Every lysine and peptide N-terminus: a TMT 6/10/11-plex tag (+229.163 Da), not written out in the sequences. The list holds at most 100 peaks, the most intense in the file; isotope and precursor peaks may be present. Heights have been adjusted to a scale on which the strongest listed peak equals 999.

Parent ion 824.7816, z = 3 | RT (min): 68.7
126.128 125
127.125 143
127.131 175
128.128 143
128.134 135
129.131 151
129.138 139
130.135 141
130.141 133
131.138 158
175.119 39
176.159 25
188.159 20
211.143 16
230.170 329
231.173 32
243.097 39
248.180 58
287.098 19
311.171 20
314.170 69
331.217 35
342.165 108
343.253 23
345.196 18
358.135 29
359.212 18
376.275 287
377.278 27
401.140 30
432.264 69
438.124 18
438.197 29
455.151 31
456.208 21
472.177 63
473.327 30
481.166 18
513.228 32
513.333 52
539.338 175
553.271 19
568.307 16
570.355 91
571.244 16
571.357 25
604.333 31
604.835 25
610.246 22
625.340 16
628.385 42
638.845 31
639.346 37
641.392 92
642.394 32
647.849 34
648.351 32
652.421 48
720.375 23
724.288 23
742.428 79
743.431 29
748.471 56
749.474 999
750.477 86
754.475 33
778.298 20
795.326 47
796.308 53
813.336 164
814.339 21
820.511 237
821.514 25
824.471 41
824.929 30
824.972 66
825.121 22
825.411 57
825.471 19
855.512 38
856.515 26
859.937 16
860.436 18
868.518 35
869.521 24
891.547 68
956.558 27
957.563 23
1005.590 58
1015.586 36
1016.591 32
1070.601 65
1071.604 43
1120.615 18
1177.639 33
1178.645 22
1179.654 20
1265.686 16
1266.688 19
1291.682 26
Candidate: TTPVNLTNHSYFNLAGHK
Confidence: firm
Modifications: only the fixed ones | Molecular formula: C106[13C]8H176N28[15N]2O31 | Precursor error: -3.9 ppm | Backbone bonds with an ion: 16 of 17
Annotation:
376.275: y1+
513.333: y2+
570.355: y3+
641.392: y4+
754.475: y5+
868.518: y6+
1015.586: y7+
1265.686: y9+
331.217: b1+
432.264: b2+
628.385: b4+
742.428: b5+
855.512: b6+
956.558: b7+
1070.601: b8+
604.333: b9++
647.849: b10++
859.937: b13++
638.845: b10-H2O++
720.375: b11-H2O++
311.171: int. PVN
639.346: int. PVNLTN
230.170: whole tag
126.128: reporter ion
127.125: reporter ion
127.131: reporter ion
128.128: reporter ion
128.134: reporter ion
129.131: reporter ion
129.138: reporter ion
130.135: reporter ion
130.141: reporter ion
131.138: reporter ion
231.173: whole tag M+1
377.278: y1+ M+1
571.357: y3+ M+1
604.835: b9++ M+1
642.394: y4+ M+1
648.351: b10++ M+1
743.431: b5+ M+1
856.515: b6+ M+1
860.436: b13++ M+1
869.521: y6+ M+1
957.563: b7+ M+1
1016.591: y7+ M+1
1071.604: b8+ M+1
1266.688: y9+ M+1

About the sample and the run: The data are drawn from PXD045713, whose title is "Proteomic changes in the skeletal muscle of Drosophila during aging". Species: Drosophila melanogaster. The proteins underwent trypsin digestion. Instrument used: Orbitrap Fusion. Fragmentation used: HCD.